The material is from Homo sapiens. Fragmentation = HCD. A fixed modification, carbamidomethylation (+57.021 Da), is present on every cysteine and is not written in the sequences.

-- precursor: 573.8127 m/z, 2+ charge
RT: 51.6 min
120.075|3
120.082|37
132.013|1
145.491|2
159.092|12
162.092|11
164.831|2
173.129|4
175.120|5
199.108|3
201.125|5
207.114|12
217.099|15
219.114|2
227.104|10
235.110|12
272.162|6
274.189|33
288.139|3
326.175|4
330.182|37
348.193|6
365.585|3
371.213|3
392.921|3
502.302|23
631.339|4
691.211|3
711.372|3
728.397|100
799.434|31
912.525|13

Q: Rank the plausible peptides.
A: FSLAPEVEVR (99%)

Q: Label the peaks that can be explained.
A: 728.397 (y6); 330.182 (b3-H2O); 120.082 (immonium F); 274.189 (y2); 799.434 (y7); 502.302 (y4); 217.099 (b2-H2O); 912.525 (y8); 235.110 (b2); 207.114 (a2); 227.104 (internal-PE); 272.162 (internal-SLA); 348.193 (b3); 175.120 (y1); 201.125 (internal-SL); 631.339 (y5); 326.175 (internal-PEV); 173.129 (internal-SL-CO); 711.372 (y6-NH3); 199.108 (internal-PE-CO)

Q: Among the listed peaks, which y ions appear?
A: y1, y2, y4, y5, y6, y7 and y8.

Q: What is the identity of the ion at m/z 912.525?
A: m/z 912.525 is y8: the last 8 residues (LAPEVEVR), charge 1+.

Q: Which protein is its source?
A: GTP-binding protein 8 (GTPBP8, Q8N3Z3), residues 131 to 140.